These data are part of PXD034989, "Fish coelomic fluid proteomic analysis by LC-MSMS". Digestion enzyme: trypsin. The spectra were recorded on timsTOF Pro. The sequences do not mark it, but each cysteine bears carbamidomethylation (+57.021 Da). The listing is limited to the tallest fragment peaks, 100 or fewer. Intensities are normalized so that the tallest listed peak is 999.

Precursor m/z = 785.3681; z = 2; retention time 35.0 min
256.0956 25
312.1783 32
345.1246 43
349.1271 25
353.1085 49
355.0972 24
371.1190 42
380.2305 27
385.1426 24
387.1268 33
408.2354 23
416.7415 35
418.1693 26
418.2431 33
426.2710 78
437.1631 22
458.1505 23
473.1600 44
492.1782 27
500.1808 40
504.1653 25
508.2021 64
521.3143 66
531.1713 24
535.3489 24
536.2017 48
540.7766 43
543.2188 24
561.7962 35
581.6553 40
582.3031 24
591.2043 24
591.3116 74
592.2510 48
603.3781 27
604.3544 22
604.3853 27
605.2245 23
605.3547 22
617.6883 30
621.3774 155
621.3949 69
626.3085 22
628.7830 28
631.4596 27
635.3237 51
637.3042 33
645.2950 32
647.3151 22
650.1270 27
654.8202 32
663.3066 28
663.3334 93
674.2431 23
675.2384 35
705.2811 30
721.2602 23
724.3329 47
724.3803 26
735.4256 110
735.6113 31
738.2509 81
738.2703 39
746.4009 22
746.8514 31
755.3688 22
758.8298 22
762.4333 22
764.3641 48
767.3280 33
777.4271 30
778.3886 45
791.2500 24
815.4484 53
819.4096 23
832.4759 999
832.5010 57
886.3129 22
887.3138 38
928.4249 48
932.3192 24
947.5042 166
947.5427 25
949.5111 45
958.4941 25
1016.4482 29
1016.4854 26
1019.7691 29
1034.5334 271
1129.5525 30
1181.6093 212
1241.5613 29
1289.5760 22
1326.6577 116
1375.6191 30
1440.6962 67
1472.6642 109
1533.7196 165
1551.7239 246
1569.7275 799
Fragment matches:
m/z 312.1783: y2
m/z 371.1190: b4-H2O
m/z 408.2354: y3-NH3
m/z 416.7415: y7²⁺
m/z 437.1631: int(SFSD)
m/z 508.2021: a5
m/z 536.2017: b5
m/z 582.3031: y10-H2O²⁺
m/z 591.3116: y10²⁺
m/z 604.3544: y5-NH3
m/z 605.2245: b6-H2O
m/z 621.3774: y5
m/z 626.3085: y11-NH3²⁺
m/z 654.8202: y12-NH3²⁺
m/z 663.3334: y12²⁺
m/z 735.4256: y6
m/z 738.2509: b7
m/z 815.4484: y7-NH3
m/z 832.4759: y7
m/z 932.3192: b9-NH3
m/z 947.5042: y8
m/z 1034.5334: y9
m/z 1181.6093: y10
m/z 1440.6962: y13
m/z 1569.7275: p
Proposed peptide: EDGSFSDPNPVIHR (near certain, 99%)
Modified residues: none
Elemental formula: C67H100N20O24
Error: -0.2 ppm
Intensity explained: 54%
Measured neutral mass: 1568.722 Da